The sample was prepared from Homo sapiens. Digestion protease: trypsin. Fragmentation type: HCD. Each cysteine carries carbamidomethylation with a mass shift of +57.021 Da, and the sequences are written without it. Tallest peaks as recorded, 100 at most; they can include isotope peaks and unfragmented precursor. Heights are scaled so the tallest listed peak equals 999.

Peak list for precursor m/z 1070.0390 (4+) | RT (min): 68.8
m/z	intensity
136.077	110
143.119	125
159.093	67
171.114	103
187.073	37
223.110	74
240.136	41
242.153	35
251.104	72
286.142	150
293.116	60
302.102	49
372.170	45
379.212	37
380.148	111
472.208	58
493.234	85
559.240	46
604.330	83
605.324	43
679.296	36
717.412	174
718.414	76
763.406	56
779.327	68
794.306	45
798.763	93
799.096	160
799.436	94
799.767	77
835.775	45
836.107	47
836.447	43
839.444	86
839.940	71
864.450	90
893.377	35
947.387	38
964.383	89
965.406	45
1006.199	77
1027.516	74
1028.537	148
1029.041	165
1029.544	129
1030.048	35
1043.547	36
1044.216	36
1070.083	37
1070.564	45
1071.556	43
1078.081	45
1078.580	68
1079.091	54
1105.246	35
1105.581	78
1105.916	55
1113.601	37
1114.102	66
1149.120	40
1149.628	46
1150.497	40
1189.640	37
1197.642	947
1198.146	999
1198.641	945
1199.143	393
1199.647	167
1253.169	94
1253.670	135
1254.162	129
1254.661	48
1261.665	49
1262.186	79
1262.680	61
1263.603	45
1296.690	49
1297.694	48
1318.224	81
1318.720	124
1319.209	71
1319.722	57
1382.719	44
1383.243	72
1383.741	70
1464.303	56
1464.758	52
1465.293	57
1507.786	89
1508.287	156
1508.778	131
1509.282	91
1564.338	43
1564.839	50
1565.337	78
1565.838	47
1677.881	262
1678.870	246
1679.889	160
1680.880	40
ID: AVDADSGYNAWLSYELQPAAVGAHIPFHVGLYTGEISTTR
Est. probability: 99%
Calculated monoisotopic mass: 4276.0865 Da
Error: +9.4 ppm
Cleavages seen: 22 of 39
From protein: Protocadherin alpha-12 (PCDHA12, Q9UN75)
Order not shown by the fragments: A1-V2, A4-D5, G7-Y8, S13-Y14, G22-I25, P26-H28, V29-L31, G34-R40
Assignments: 136.077 imm(Y), 143.119 a2, 159.093 imm(W), 171.114 b2, 187.073 int(DA), 223.110 int(SY-CO), 240.136 int(PAA), 242.153 int(LQ), 251.104 int(SY), 286.142 b3, 293.116 int(YE), 302.102 int(DAD), 372.170 int(NAW), 379.212 int(GAHI), 380.148 int(SYE), 472.208 b5, 493.234 int(LSYE), 559.240 b6, 763.406 y7, 779.327 b8, 798.763 y23^3+, 799.096 y23^3+ isotope, 799.436 y23^3+ 2nd isotope, 799.767 y23^3+ 3rd isotope, 839.444 y15^2+, 839.940 y15^2+ isotope, 864.450 y8, 893.377 b9, 947.387 b10-NH3, 1027.516 y9, 1028.537 y19^2+, 1029.041 y19^2+ isotope, 1029.544 y19^2+ 2nd isotope, 1030.048 y19^2+ 3rd isotope, 1078.081 y20^2+, 1078.580 y20^2+ isotope, 1079.091 y20^2+ 2nd isotope, 1105.246 y30^3+, 1105.581 y30^3+ isotope, 1105.916 y30^3+ 2nd isotope, 1113.601 y21^2+, 1114.102 y21^2+ isotope, 1149.120 y22^2+, 1149.628 y22^2+ isotope, 1150.497 b11, 1197.642 y23^2+, 1198.146 y23^2+ isotope, 1198.641 y23^2+ 2nd isotope, 1199.143 y23^2+ 3rd isotope, 1253.169 y24-NH3^2+, 1253.670 y24-NH3^2+ isotope, 1254.162 y24-NH3^2+ 2nd isotope, 1254.661 y24-NH3^2+ 3rd isotope, 1261.665 y24^2+, 1296.690 y12, 1297.694 y12 isotope, 1318.224 y25^2+, 1318.720 y25^2+ isotope, 1382.719 y26^2+, 1507.786 y28^2+, 1508.287 y28^2+ isotope, 1508.778 y28^2+ 2nd isotope, 1509.282 y28^2+ 3rd isotope, 1564.338 y29^2+, 1564.839 y29^2+ isotope, 1565.337 y29^2+ 2nd isotope, 1565.838 y29^2+ 3rd isotope, 1677.881 y15